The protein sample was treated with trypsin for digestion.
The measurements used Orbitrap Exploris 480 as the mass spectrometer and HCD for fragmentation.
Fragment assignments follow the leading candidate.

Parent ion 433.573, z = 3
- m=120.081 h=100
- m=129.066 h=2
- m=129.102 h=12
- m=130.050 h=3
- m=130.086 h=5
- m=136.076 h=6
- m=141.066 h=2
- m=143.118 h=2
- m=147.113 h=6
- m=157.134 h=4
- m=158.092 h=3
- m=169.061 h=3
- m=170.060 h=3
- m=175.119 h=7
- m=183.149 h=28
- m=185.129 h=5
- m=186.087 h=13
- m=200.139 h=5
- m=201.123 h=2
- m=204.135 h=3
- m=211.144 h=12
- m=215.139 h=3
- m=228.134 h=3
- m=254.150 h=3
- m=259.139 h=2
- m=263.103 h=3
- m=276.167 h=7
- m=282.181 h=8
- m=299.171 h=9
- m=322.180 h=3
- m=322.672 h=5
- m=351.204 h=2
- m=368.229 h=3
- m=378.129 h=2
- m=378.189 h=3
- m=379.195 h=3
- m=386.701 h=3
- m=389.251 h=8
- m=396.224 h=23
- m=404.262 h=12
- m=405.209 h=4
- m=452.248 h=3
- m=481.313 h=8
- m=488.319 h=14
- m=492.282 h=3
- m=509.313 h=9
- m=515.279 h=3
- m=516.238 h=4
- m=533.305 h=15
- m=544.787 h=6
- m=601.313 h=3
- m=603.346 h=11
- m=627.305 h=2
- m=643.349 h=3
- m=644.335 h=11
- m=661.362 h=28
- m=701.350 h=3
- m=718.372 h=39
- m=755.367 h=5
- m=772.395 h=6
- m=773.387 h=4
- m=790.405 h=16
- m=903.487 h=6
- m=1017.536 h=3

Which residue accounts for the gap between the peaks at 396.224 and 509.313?
It works out to 113.089, which fits leucine or isoleucine (L/I) (residue mass 113.084).

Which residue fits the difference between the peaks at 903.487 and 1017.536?
Delta = 114.049; match: asparagine (N) (residue mass 114.043).

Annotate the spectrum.
147.113 is y_1 +K | 404.262 is y_3 +TR | 533.305 is y_4 +E | 661.362 is y_5 +Q | 790.405 is y_6 +E | 903.487 is y_7 +L | 452.248 is y_7 2+ | 1017.536 is y_8 +N | 544.787 is y_9 2+ +A | 211.144 is b_2 +PL | 282.181 is b_3 +A | 396.224 is b_4 +N | 509.313 is b_5 +L | 129.102 is y_1-H2O | 130.086 is y_1-NH3 | 643.349 is y_5-H2O | 644.335 is y_5-NH3 | 322.180 is y_5-H2O 2+ | 322.672 is y_5-NH3 2+ | 772.395 is y_6-H2O | 386.701 is y_6-H2O 2+ | 379.195 is b_4-NH3 | 492.282 is b_5-NH3 | 183.149 is a_2 | 368.229 is a_4 | 481.313 is a_5 | 157.134 is internal-LA-CO | 158.092 is internal-AN-CO | 185.129 is internal-LA | 186.087 is internal-AN | 200.139 is internal-NL-CO | 228.134 is internal-NL | 299.171 is internal-LAN

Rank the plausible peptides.
PLANLEQETRK
Confidence: 0.99

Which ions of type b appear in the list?
b2, b3, b4 and b5.

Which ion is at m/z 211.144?
m/z 211.144, ion b_2, the first 2 residues (PL), charge 1+.